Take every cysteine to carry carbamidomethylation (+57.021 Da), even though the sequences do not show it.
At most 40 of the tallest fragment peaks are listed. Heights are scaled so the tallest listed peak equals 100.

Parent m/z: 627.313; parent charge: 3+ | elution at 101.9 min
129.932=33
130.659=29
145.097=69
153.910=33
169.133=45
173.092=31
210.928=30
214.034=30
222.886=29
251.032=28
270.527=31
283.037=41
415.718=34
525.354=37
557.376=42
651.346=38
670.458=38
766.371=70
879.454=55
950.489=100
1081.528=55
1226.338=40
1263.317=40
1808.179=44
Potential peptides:
- EIVTDKEDALDFKNDK - 0.90
Mods: none | Elemental formula: C81H130N20O31 | Share of listed intensity explained: 26% | Protein match: Cyclin dependent kinase 13 (cdk13, A0A671WGR5) | Position in protein: 711-726 | Organism: Sparus aurata
Fragment annotation: y5 (651.346) | y6 (766.371) | y7 (879.454) | y8 (950.489)

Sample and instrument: The analysed material came from Sparus aurata. Conditions of this sample: material: liver; trial: overcrowding; time: 54 days. The peptides result from digestion with trypsin. Recorded on Q Exactive.